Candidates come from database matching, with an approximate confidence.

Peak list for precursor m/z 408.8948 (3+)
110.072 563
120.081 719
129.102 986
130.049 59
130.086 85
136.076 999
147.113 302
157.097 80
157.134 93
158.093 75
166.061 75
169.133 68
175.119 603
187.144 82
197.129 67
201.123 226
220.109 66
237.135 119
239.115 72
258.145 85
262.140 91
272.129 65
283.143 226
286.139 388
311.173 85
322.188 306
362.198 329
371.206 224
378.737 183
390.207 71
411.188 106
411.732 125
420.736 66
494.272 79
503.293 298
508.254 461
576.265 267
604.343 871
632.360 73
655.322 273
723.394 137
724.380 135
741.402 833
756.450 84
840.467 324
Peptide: VGDIVHTLTNR
P(correct): 99%
Next best: none found
Mods: none | Error: +0.3 ppm | Matched intensity: 56% | Bonds covered: 8 of 10 | Source protein: 1,4-alpha-glucan branching enzyme (A0A3Q7HZ37) | Residues: 602-612 | Protein's organism: Solanum lycopersicum
Fragment assignments: y1 (175.119) | y3 (390.207) | y4 (503.293) | y5 (604.343) | y6 (741.402) | y6^2+ (371.206) | y7 (840.467) | y7^2+ (420.736) | b2 (157.097) | b3 (272.129) | b6^2+ (311.173) | y1-NH3 (158.093) | y6-H2O (723.394) | y6-NH3 (724.380) | y6-H2O^2+ (362.198) | y7-H2O^2+ (411.732) | a2 (129.102) | int. VH (237.135) | int. HT (239.115) | int. GDI (286.139) | immonium H (110.072)

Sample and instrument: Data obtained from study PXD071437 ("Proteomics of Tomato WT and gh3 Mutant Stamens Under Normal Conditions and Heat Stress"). Material from Solanum lycopersicum was analysed. Proteomes of tomato Micro-Tom wild type and gh3 mutant stamens are compared. Stamens from 10 mm buds were sampled under normal conditions and after 5 days of heat stress. The design tests genotype and heat effects. Digestion of the proteins employed trypsin. Instrument for these spectra: Q Exactive.